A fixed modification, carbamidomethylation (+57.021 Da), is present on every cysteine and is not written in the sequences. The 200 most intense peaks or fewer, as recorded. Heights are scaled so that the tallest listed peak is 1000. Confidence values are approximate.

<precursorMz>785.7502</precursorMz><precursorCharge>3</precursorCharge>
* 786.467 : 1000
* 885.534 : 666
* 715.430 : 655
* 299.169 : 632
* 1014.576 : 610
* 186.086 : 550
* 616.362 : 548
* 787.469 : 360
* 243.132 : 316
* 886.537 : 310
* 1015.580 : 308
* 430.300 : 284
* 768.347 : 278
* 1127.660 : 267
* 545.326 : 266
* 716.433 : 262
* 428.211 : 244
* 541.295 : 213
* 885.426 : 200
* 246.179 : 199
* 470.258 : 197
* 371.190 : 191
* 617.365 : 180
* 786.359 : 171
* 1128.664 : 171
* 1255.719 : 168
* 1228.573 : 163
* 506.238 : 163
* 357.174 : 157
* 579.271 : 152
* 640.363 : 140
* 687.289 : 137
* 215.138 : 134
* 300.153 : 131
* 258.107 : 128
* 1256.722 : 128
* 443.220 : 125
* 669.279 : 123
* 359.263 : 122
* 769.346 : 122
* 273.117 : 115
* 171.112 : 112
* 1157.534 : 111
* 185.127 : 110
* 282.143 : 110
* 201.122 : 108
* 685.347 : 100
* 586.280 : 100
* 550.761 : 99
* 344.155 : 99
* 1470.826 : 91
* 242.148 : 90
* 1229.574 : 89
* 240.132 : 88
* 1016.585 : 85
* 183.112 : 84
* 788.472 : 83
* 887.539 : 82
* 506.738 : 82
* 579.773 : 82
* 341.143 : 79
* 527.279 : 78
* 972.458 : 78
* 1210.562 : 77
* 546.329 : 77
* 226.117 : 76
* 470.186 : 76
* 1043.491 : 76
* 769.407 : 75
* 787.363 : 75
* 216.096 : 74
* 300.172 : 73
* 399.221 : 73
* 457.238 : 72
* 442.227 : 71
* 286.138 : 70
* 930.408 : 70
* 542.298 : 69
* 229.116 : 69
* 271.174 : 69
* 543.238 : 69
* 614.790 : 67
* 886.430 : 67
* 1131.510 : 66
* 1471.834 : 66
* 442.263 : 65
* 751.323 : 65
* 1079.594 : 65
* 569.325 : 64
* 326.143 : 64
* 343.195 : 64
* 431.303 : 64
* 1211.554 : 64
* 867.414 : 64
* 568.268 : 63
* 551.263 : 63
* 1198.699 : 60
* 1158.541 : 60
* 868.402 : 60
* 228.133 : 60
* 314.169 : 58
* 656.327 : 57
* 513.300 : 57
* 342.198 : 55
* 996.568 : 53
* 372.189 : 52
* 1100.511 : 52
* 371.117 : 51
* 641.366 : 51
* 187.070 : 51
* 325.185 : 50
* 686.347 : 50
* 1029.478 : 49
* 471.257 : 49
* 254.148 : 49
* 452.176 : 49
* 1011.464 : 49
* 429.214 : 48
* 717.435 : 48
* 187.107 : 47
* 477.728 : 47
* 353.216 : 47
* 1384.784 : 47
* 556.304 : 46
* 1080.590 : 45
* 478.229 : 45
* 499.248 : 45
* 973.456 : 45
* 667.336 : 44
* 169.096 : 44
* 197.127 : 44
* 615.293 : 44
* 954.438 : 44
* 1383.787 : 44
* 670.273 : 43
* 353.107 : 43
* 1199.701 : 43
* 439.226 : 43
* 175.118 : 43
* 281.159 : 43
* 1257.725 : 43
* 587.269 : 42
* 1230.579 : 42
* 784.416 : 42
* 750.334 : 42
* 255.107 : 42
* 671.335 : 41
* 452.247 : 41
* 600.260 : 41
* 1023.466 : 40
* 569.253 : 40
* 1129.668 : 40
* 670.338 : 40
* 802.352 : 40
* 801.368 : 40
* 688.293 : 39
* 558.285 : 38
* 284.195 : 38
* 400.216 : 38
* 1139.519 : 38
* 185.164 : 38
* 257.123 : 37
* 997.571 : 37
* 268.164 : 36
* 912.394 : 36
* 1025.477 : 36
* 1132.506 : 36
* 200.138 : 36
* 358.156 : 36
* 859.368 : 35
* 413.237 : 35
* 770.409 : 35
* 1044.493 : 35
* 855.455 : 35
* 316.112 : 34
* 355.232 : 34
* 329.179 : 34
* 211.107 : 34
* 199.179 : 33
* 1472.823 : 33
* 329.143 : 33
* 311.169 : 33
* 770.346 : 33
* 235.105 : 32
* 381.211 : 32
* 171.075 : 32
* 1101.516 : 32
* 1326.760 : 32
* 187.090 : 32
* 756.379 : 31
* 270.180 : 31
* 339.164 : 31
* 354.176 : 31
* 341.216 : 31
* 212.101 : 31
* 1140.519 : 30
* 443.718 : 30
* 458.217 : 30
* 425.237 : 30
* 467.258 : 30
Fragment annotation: 246.179 = y2+; 359.263 = y3+; 430.300 = y4+; 545.326 = y5+; 616.362 = y6+; 715.430 = y7+; 885.534 = y9+; 1014.576 = y10+; 1127.660 = y11+; 1198.699 = y12+; 1255.719 = y13+; 1326.760 = y14+; 1383.787 = y15+; 186.086 = b2+; 299.169 = b3+; 428.211 = b4+; 543.238 = b5+; 600.260 = b6+; 687.289 = b7+; 885.426 = b9+; 972.458 = b10+; 1029.478 = b11+; 1100.511 = b12+; 1157.534 = b13+; 1228.573 = b14+; 996.568 = y10-H2O+; 281.159 = b3-H2O+; 282.143 = b3-NH3+; 669.279 = b7-H2O+; 768.347 = b8-H2O+; 867.414 = b9-H2O+; 868.402 = b9-NH3+; 954.438 = b10-H2O+; 1011.464 = b11-H2O+; 1139.519 = b13-H2O+; 1210.562 = b14-H2O+; 271.174 = a3+; 400.216 = a4+; 169.096 = SV-H2O internal; 171.112 = VA internal; 185.127 = AI internal; 187.070 = AD internal; 187.107 = SV internal; 201.122 = EV-CO internal; 211.107 = EV-H2O internal; 215.138 = IE-CO internal; 216.096 = SGA internal; 229.116 = EV internal; 242.148 = GAL internal; 243.132 = IE internal; 257.123 = GAGA internal; 258.107 = ADA internal; 270.180 = VAV internal; 273.117 = SGAG internal; 284.195 = ALV internal; 286.138 = VAD internal; 300.153 = EVA internal; 314.169 = AIE internal; 341.216 = VAVA internal; 342.198 = LEV internal; 343.195 = GSVV internal; 357.174 = AVAD internal; 358.156 = IED internal; 371.190 = GALE internal; 399.221 = EVAV internal; 413.237 = ALEV internal; 187.090 = b2+ 13C; 300.172 = b3+ 13C; 429.214 = b4+ 13C; 431.303 = y4+ 13C; 546.329 = y5+ 13C; 617.365 = y6+ 13C; 688.293 = b7+ 13C; 716.433 = y7+ 13C; 717.435 = y7+ 13C2; 769.346 = b8-H2O+ 13C; 770.346 = b8-H2O+ 13C2; 886.430 = b9+ 13C; 886.537 = y9+ 13C; 887.539 = y9+ 13C2; 973.456 = b10+ 13C; 997.571 = y10-H2O+ 13C; 1015.580 = y10+ 13C; 1016.585 = y10+ 13C2; 1101.516 = b12+ 13C; 1128.664 = y11+ 13C; 1129.668 = y11+ 13C2; 1140.519 = b13-H2O+ 13C; 1158.541 = b13+ 13C; 1199.701 = y12+ 13C; 1229.574 = b14+ 13C; 1230.579 = b14+ 13C2; 1256.722 = y13+ 13C; 1257.725 = y13+ 13C2; 1384.784 = y15+ 13C
Assignment: NAIEDGSVVSGAGALEVAVADALVK
Assignment confidence: 99%
PTMs: none | Theoretical neutral mass: 2354.2329 Da | Precursor error: -1.8 ppm | Share of listed intensity explained: 62% | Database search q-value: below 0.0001 | Protein match: Chaperonin containing TCP1, subunit 6A (zeta 1) (CCT6B, A0A671X5C7) | Residues the ladder does not order: N1-A2, V17-A18, V24-K25

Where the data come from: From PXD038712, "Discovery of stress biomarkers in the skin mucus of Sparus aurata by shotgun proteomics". organism=Sparus aurata. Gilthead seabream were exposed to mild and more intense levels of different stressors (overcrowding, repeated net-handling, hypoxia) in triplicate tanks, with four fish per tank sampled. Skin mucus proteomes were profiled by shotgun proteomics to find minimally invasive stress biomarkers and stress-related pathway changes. Sample details: material: skin mucus; treatment: hypoxia. Protease used: trypsin. Spectrometer: Q Exactive.